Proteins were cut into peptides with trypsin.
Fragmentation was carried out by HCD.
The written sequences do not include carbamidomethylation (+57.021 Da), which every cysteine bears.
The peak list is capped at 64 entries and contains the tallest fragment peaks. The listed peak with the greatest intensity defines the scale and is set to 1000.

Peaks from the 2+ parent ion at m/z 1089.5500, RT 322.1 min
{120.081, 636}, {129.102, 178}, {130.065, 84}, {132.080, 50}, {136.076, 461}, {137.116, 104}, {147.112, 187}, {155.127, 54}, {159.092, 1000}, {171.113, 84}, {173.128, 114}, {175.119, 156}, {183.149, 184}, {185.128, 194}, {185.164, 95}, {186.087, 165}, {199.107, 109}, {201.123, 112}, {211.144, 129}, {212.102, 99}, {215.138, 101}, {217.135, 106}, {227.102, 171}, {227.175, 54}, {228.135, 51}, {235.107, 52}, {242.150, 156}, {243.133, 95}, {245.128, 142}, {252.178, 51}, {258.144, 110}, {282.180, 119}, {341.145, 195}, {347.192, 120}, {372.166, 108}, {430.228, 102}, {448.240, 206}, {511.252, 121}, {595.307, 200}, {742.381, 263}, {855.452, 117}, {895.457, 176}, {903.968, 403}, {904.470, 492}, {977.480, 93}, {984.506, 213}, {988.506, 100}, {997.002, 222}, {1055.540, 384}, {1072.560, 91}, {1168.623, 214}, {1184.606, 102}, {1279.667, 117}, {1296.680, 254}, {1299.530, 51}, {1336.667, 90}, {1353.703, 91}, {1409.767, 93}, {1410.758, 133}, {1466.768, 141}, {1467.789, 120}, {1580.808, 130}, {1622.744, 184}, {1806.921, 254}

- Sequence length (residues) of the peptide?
  Residue count: 19.

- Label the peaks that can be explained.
  immonium F = 120.081 | y1-H2O = 129.102 | y1 = 147.112 | immonium W = 159.092 | int(GL) = 171.113 | int(LA) = 185.128 | b2 = 186.087 | int(PE-CO) = 199.107 | int(EI-CO) = 215.138 | int(PE) = 227.102 | int(LQ) = 242.150 | int(EI) = 243.133 | y2-H2O = 258.144 | int(PEN) = 341.145 | y3 = 347.192 | b3 = 372.166 | y4-H2O = 430.228 | y4 = 448.240 | int(PENGL) = 511.252 | y5 = 595.307 | y6 = 742.381 | y7 = 855.452 | y16-NH3 2+ = 895.457 | y16 2+ = 903.968 | y16 2+ M+1 = 904.470 | y8 = 984.506 | y17 2+ = 997.002 | y9 = 1055.540 | y10 = 1168.623 | y11-NH3 = 1279.667 | y11 = 1296.680 | y12 = 1409.767 | y16 = 1806.921

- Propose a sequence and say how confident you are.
  ANWPENGLQLAEIFFTAEK, near certain

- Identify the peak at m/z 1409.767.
  That's y12 at m/z 1409.767, in other words the last 12 residues (LQLAEIFFTAEK), charge 1+.

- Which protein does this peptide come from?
  Kinetochore-associated protein 1 (KNTC1, P50748), residues 640 to 658.